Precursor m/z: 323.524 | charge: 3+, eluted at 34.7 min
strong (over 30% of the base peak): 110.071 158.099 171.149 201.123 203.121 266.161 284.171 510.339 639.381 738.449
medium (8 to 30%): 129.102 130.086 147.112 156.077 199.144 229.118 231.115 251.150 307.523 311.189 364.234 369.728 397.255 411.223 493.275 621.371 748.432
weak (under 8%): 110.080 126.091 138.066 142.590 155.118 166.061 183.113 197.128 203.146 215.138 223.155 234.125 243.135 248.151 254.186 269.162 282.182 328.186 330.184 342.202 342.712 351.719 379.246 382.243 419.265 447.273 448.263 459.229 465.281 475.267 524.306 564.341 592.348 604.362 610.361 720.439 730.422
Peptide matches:
1) MVVELLHK	near certain
Elemental formula: C44H77N11O11S
Intensity explained: 80%
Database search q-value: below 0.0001
Precursor neutral mass: 967.550 Da
Order taken from the database: none
Ions assigned: [(203.12, "a_2"), (639.38, "y_5"), (171.15, "int VV-CO"), (284.17, "y_2"), (110.07, "imm(H)"), (266.16, "y_2-H2O"), (510.34, "y_4"), (201.12, "int VE-CO"), (738.45, "y_6"), (621.37, "y_5-H2O"), (251.15, "int LH"), (397.26, "y_3"), (229.12, "int VE"), (199.14, "int VV"), (231.12, "b_2"), (129.10, "y_1-H2O"), (369.73, "y_6++"), (147.11, "y_1"), (493.28, "int ELLH"), (364.23, "int LLH"), (311.19, "y_5-H2O++"), (130.09, "y_1-NH3"), (223.16, "int LH-CO"), (330.18, "b_3"), (342.20, "int VEL"), (328.19, "int VVE"), (142.59, "y_2++"), (720.44, "y_6-H2O"), (215.14, "int EL-CO"), (379.25, "y_3-H2O"), (419.27, "y_7++"), (459.23, "b_4"), (243.14, "int EL")]

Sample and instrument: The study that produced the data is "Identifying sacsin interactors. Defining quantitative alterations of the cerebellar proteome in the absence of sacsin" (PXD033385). The study's record names Homo sapiens and Mus musculus. Sample details: strain: C57BL/6; material: cerebellum; genotype: wild type; extract: whole tissue lysate (8 M urea); method: Orbitrap Exploris 480. Proteolysis was carried out with trypsin. Fragment ions were generated by HCD.